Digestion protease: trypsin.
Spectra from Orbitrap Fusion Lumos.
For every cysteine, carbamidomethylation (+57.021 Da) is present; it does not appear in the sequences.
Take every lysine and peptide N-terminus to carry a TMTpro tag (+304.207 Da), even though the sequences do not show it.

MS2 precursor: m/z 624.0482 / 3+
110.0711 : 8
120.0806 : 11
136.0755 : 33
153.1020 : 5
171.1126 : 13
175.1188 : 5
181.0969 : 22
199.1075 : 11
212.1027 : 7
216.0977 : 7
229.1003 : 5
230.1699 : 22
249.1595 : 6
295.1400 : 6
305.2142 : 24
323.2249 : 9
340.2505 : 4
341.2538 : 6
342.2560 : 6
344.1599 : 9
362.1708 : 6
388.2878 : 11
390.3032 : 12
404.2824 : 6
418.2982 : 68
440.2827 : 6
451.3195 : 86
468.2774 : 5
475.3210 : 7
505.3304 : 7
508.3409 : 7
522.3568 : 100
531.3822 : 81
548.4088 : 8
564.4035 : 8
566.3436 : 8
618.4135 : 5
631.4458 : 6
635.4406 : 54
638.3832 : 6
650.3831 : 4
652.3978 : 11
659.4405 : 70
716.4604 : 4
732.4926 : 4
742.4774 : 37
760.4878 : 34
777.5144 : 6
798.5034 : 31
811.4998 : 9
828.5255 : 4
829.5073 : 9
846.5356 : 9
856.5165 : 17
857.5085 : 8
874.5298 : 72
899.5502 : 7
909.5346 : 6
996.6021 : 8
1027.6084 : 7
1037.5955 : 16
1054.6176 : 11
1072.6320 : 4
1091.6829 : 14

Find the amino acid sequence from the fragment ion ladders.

Precursor m/z 624.0482 at 3+ works out to 1869.123 Da neutral mass.

Reading the y ions from the C-terminus, with water plus a proton (19.018) as the start:
y1 451.3195: +432.3017 = K(+304.21)
y2 522.3568: +71.0373 = A
y3 635.4406: +113.0838 = L/I
y4 798.5034: +163.0628 = Y
y5 899.5502: +101.0468 = T
y6 996.6021: +97.0519 = P
Beyond the last y ion, up to the whole peptide (MH+): 873.53 = a stretch of undetermined residues

We read the b series from the N-terminus, starting from a proton (1.007):
b1 418.2982: +417.2909 = L/I with the terminal +304.21
b2 531.3822: +113.0840 = L/I
b3 659.4405: +128.0583 = Q
b4 760.4878: +101.0473 = T
b5 874.5298: +114.0420 = N
b7 1072.6320: +198.1022 = a mass that would fit P + T

Calculated mass 1869.122 Da; matched peptide LLQTNPTYLAK. These steps cannot tell L from I.

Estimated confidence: confident, 99%
Fragment ions: {"451.3195": "y1", "522.3568": "y2", "635.4406": "y3", "798.5034": "y4", "899.5502": "y5", "996.6021": "y6", "418.2982": "b1", "531.3822": "b2", "659.4405": "b3", "760.4878": "b4", "874.5298": "b5", "1072.6320": "b7", "505.3304": "y2-NH3", "618.4135": "y3-NH3", "742.4774": "b4-H2O", "856.5165": "b5-H2O", "857.5085": "b5-NH3", "1054.6176": "b7-H2O", "390.3032": "a1", "631.4458": "a3", "732.4926": "a4", "846.5356": "a5", "171.1126": "int(PT-CO)", "181.0969": "int(PT-H2O)", "199.1075": "int(PT)", "212.1027": "int(NP)", "216.0977": "int(TN)", "344.1599": "int(PTY-H2O)", "362.1708": "int(PTY)", "136.0755": "Imm-Y", "305.2142": "tag ion"}